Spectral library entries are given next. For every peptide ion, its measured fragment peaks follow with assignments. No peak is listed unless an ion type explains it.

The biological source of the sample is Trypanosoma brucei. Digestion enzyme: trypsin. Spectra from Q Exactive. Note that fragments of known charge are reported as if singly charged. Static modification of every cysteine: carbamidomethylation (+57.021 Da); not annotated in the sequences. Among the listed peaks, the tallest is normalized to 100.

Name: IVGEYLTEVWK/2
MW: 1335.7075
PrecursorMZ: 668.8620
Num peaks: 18
102.056 10 immonium E
129.102 21 y1-H2O
130.086 16 y1-NH3
136.076 49 immonium Y
147.113 25 y1
159.077 6 int. GE-CO
159.092 9 immonium W
185.165 100 a2
187.071 6 int. GE
187.144 6 int. LT-CO
213.160 31 b2
215.139 3 int. LT
333.193 19 y2
432.260 9 y3
662.354 7 y5
938.500 14 y7
1124.558 76 y9
1223.642 4 y10
P(correct): 0.99

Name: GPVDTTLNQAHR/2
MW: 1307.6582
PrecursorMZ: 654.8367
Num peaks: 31
101.071 8 immonium Q
110.072 21 immonium H
127.087 47 a2
155.082 74 b2
158.093 3 y1-NH3
169.134 17 int. PV-CO
175.119 35 y1
197.129 3 int. PV
217.082 2 int. DT
226.155 14 a3
236.141 2 b3-H2O
254.150 15 b3
312.179 7 y2
369.178 16 b4
383.216 10 y3
413.204 2 int. PVDT
452.217 2 b5-H2O
470.227 3 b5
470.752 2 y8 2+
511.273 9 y4
625.317 40 y5
645.836 10 p-H2O 2+
646.326 10 p-NH3 2+
738.402 35 y6
839.451 49 y7
940.498 57 y8
1037.508 5 y9-H2O
1038.495 7 y9-NH3
1055.524 100 y9
1136.577 2 y10-H2O
1154.590 13 y10
P(correct): 0.99